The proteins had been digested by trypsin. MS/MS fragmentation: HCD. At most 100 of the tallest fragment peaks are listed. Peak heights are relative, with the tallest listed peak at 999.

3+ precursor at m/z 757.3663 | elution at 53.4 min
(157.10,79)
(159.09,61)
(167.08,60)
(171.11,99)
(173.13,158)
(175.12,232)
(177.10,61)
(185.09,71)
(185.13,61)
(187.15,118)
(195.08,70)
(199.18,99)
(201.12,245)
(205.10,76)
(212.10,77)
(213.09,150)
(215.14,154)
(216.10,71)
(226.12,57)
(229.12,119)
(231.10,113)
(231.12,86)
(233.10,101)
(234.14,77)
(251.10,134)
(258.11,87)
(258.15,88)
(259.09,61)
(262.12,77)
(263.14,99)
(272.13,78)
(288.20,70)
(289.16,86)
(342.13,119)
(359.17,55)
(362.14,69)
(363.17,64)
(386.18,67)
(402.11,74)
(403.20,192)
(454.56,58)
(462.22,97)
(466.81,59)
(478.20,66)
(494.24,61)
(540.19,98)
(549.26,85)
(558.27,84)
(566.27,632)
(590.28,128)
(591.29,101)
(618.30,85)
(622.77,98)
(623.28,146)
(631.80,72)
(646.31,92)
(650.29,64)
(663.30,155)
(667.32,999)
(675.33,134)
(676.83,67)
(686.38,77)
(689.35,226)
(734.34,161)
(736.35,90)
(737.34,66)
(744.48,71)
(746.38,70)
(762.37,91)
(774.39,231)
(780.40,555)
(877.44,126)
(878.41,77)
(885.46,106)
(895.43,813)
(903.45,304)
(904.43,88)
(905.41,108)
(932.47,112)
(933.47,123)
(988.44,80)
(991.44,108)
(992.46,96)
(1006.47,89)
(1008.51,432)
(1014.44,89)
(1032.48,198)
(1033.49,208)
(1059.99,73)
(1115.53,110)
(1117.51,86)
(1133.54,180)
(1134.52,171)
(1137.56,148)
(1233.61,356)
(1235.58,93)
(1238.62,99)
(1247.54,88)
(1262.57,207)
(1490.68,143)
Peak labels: y1 +R at 175.12, y2 +N at 289.16, y3 +N at 403.20, y4 +Y at 566.27, y5 +T at 667.32, y6 +L at 780.40, y7 +D at 895.43, y8 +L at 1008.51, y9 +E at 1137.56, y10 +T at 1238.62, b6 at 618.30, b7 +G at 675.33, b8 +V at 774.39, b9 +E at 903.45, b10 +E at 1032.48, b11 +T at 1133.54, b12 +E at 1262.57, b12^2+ at 631.80, b14 +LD at 1490.68, y2-NH3 at 272.13, y3-NH3 at 386.18, y5-NH3 at 650.29, y7-NH3 at 878.41, y18-NH3^2+ at 1014.44, b11-H2O at 1115.53, b11-H2O^2+ at 558.27, b12-H2O^2+ at 622.77, b12-NH3^2+ at 623.28, b14-NH3^2+ at 737.34, int. GV at 157.10, int. LT-CO at 187.15, int. VE-CO at 201.12, int. LT at 215.14, int. VE at 229.12, int. EE at 259.09, int. GFG at 262.12, b10 iso1 at 1033.49
Potential peptides:
1) KPGMGFGVEETELDLTYNNR	firm
Mods: none | Molecular formula: C98H152N26O34S | Error: +3.8 ppm | Explained intensity: 55% | Bond coverage: 14 of 19 | Neutral mass: 2269.077 Da